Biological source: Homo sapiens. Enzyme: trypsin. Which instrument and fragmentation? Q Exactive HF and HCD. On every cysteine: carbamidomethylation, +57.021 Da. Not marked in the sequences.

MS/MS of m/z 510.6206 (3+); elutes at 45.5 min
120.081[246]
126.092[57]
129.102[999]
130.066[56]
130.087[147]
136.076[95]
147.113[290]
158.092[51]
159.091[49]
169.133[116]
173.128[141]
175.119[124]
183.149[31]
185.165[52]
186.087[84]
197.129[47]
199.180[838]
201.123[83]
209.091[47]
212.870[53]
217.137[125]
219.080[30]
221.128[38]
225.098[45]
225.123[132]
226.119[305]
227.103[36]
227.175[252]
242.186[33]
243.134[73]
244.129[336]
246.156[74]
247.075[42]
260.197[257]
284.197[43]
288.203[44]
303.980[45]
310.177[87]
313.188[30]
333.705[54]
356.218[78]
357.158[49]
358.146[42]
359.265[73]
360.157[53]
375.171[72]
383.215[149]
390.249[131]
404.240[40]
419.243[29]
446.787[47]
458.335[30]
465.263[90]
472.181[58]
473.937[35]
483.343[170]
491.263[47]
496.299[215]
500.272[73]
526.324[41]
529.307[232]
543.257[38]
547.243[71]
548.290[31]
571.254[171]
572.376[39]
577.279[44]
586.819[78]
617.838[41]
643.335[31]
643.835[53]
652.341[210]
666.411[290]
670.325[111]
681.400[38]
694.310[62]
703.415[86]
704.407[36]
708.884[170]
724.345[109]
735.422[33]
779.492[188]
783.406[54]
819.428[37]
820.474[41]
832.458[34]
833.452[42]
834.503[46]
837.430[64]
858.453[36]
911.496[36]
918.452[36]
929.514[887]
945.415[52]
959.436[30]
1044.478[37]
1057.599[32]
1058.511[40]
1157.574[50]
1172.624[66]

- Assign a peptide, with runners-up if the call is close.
  ILMDKPEMNVVLK
Estimated probability: 0.99

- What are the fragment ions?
  129.102 -> y1-H2O, 130.087 -> y1-NH3, 147.113 -> y1, 199.180 -> a2, 227.175 -> b2, 242.186 -> y2-H2O, 260.197 -> y2, 313.188 -> internal NVV, 358.146 -> internal PEM, 359.265 -> y3, 360.157 -> internal LMD, 375.171 -> internal MDK, 458.335 -> y4, 465.263 -> y8++, 529.307 -> y9++, 571.254 -> internal PEMNV, 572.376 -> y5, 586.819 -> y10++, 643.335 -> y11-H2O++, 643.835 -> y11-NH3++, 652.341 -> y11++, 670.325 -> internal PEMNVV, 703.415 -> y6, 708.884 -> y12++, 832.458 -> y7, 911.496 -> y8-H2O, 929.514 -> y8, 1057.599 -> y9, 1172.624 -> y10

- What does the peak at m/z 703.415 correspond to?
  The peak at m/z 703.415 comes from y6, that is, the last 6 residues (MNVVLK), charge 1+.

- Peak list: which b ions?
  b2.